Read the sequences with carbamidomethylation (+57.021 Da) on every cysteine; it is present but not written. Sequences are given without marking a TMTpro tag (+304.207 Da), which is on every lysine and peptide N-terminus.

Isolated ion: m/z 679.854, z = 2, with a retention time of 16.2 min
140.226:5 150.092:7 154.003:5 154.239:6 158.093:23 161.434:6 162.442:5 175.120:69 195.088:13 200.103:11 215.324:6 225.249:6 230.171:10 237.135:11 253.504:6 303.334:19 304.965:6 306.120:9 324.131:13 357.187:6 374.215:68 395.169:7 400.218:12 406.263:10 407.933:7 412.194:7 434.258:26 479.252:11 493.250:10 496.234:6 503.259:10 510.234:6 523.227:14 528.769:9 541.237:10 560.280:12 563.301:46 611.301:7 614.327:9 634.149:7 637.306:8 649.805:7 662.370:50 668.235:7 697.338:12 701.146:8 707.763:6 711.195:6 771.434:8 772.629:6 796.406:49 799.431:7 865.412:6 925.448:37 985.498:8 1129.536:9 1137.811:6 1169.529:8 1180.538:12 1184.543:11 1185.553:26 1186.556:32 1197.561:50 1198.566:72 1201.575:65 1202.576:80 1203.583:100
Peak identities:
mz,ion
158.09,y1-NH3
175.12,y1
306.12,int. HGE-H2O
324.13,int. HGE
357.19,y3-NH3
374.22,y3
395.17,int. HGEA
400.22,b4++
406.26,a1
434.26,b1
493.25,b6++
503.26,y4
528.77,b7++
560.28,y5
563.30,b2
662.37,b3
697.34,y6
771.43,a4
796.41,y7
799.43,b4
925.45,y8
985.50,b6
Peptide call: EEVHGEAQR
Probability correct: 99%
Formula: C50[13C]7H92N16[15N]2O20 | Monoisotopic mass: 1357.6911 Da | Share of listed intensity explained: 41% | Backbone bonds with an ion: 8 of 8 | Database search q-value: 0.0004 | Measured neutral mass: 1357.693 Da | Order taken from the database: none

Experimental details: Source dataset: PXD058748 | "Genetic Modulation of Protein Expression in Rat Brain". The biological material was derived from Rattus norvegicus. Proteolysis: trypsin. The mass spectrometer used was Orbitrap Fusion, with HCD as the fragmentation method.